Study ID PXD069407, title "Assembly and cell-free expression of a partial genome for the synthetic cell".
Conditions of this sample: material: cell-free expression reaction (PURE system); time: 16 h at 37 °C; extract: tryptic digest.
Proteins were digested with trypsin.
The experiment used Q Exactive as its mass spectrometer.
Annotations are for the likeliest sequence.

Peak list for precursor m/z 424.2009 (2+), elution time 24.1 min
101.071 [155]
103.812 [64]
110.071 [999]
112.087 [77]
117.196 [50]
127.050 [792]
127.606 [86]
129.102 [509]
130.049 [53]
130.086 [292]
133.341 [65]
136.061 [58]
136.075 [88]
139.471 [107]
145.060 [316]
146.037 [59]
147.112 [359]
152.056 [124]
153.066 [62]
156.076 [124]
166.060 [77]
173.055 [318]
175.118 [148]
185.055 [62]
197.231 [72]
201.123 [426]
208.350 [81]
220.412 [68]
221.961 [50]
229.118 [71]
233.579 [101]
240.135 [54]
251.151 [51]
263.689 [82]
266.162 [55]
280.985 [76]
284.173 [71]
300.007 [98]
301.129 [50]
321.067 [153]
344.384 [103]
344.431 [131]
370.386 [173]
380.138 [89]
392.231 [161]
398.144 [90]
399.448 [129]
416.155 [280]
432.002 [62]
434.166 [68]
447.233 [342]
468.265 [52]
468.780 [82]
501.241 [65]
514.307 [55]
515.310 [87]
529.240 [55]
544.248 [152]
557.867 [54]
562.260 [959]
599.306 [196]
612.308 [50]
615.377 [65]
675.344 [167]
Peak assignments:
  110.07 imm H
  129.10 y1-H2O
  130.09 y1-NH3
  136.08 imm Y
  145.06 a2
  147.11 y1
  173.06 b2
  266.16 y2-H2O
  284.17 y2
  416.16 int. DYH
  447.23 y3
  529.24 int. IDYH
  544.25 y4-H2O
  562.26 y4
  675.34 y5
Proposed sequence: GDIDYHK
Conf.: very high, 99%
Close rivals: nothing close
PTMs: none | Molecular formula: C37H54N10O13 | Mass error: +0.1 ppm | Bond coverage: 5 of 6 | Protein: DNA polymerase (2, P03680) | Precursor neutral mass: 846.387 Da